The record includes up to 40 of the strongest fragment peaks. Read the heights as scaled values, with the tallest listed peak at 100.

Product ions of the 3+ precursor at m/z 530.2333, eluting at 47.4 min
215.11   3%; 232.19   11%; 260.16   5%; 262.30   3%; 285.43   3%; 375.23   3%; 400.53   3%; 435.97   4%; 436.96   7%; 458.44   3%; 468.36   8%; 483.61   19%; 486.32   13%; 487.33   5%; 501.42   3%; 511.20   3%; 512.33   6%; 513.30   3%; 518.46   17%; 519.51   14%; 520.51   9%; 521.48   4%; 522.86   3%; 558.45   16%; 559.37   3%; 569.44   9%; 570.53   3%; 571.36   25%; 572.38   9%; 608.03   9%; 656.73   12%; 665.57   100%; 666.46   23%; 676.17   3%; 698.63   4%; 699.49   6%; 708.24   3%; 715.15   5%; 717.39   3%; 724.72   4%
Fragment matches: y4 = 468.36 | y5 +T = 569.44 | y7++ +C(+71.04)E = 436.96 | y8++ +E = 501.42 | y9++ +N = 558.45 | y10++ +V = 608.03 | y11++ +D = 665.57 | y12++ +V = 715.15 | b2 +C(+57.02)V = 260.16 | b3 +D = 375.23 | b6 +VNE = 717.39 | b5-NH3 = 571.36 | a2 = 232.19 | y5 M+1 = 570.53 | b5-NH3 M+1 = 572.38
First choice: C(+57.02)VDVNEC(+71.04)ETGVHR - 0.75

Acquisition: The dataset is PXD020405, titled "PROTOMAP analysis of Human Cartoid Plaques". The origin of the sample is Homo sapiens. The sample: material: carotid atherosclerotic plaque tissue; clinical group: carotid atherosclerosis; method: SDS-PAGE in-gel tryptic digest, label-free LC-MS/MS; fraction: gel band 2. The protein sample was treated with trypsin for digestion. The data were collected using CID fragmentation. Fragment masses are of low resolution, good to about 0.5 m/z.